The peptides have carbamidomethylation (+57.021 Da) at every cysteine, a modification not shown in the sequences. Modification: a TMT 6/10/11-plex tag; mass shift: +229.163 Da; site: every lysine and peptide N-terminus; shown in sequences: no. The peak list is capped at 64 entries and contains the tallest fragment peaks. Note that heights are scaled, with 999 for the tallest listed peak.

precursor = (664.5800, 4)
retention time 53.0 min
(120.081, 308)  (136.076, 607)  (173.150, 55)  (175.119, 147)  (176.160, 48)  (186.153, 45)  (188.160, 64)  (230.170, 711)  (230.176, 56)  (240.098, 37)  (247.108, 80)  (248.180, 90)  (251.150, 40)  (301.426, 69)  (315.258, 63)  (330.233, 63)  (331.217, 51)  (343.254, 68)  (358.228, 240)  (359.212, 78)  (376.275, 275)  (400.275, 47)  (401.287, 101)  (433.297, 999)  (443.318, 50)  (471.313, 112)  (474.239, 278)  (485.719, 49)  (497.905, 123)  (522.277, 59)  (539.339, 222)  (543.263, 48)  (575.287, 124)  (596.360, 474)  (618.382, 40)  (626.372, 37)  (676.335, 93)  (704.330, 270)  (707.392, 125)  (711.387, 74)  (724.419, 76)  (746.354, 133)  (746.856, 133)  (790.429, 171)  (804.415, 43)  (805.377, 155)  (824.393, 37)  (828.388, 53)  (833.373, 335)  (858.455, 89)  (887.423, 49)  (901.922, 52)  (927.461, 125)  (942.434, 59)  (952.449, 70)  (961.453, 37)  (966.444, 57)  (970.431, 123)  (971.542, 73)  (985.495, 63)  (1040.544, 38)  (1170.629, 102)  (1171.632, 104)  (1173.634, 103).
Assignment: EDTEEHHLRDYFEQYGK as its M+1 isotope, 0.90
Mods: only the fixed ones; Molecular formula: C112[13C]8H174N28[15N]2O38; Calculated mass: 2653.2814 Da; Share of listed intensity explained: 65%; Bond coverage: 11 of 16; Neutral mass: 2654.291 Da (M+1 peak); Residues whose order the peaks leave open: H7-D10, Y11-E13
Fragment assignments: 433.297 [y2] | 230.170 [whole tag] | 136.076 [imm. Y] | 596.360 [y3] | 833.373 [b5] | 120.081 [imm. F] | 474.239 [b2] | 376.275 [y1] | 704.330 [b4] | 805.377 [a5] | 746.856 [b10++ iso1] | 746.354 [b10++] | 707.392 [y4-NH3] | 575.287 [b3] | 497.905 [b10+++] | 970.431 [b6] | 676.335 [a4] | 359.212 [b1] | 724.419 [y4] | 942.434 [a6] | 522.277 [internal-HLRD] | 331.217 [a1] | 485.719 [b6++] | 251.150 [internal-HL]

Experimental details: Organism: Mus musculus. Sample details: run type: fraction series; material: hippocampus; time: 12 months of age; extract: RIPA-insoluble fraction (8 M urea, 2% SDS); tmt mix: wild type and N40K transgenic; fraction: 30. The digestion used trypsin. Setup: Q Exactive HF, HCD.